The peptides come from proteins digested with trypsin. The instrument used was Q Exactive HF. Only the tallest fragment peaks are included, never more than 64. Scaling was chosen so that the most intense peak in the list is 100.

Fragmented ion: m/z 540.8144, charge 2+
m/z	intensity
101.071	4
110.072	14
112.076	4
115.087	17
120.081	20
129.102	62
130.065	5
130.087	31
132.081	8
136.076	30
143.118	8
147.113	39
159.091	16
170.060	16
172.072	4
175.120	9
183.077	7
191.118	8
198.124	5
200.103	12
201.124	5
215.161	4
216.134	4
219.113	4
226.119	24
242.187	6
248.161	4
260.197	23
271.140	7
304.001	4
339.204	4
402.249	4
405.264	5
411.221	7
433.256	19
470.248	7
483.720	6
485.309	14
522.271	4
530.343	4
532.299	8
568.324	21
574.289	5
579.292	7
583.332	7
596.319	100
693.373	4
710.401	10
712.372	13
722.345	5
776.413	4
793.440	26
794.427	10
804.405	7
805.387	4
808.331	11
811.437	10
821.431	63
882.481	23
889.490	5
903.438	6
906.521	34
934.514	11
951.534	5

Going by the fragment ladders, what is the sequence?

The precursor ion at m/z 540.8144 carries charge 2+, so its neutral mass is 1079.614 Da.

Beginning at water plus a proton (19.018), read the y ions from the C-terminus:
y1 147.113: +128.095 = K
y2 260.197: +113.084 = L/I
y4 485.309: +225.112 = a gap that fits P + Q (order open)
Last y ion to whole peptide (MH+): 595.31 = an unresolved gap

b series read N-terminus first; origin at a proton (1.007):
b? 433.256: +432.249 = an unresolved gap
b? 596.319: +163.063 = Y
b? 693.373: +97.054 = P
b? 821.431: +128.058 = Q
b? 934.514: +113.083 = L/I
Remainder from the last b ion to MH+ minus water: 128.10 = K

These steps get as far as (432.249 Da)YPQLK, leaving the gaps open. Leu and Ile weigh the same, so both are written L.

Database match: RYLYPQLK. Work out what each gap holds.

432.249 = RYL (calculated 432.249)
Its calculated mass is 1079.613 Da, and the precursor gives 1079.614.

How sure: 0.99
Annotated peaks:
b4	596.32
b6	821.43
y1-H2O	129.10
y1	147.11
a7	906.52
y1-NH3	130.09
imm Y	136.08
a6	793.44
PQ internal	226.12
y2	260.20
a4	568.32
b3	433.26
y4	485.31
b7	934.51
precursor-NH3^2	532.30
b4-NH3	579.29
b6-NH3	804.41
b6^2	411.22
y2-H2O	242.19
a3	405.26
PQ-CO internal	198.12
PQL internal	339.20
imm Q	101.07
b5	693.37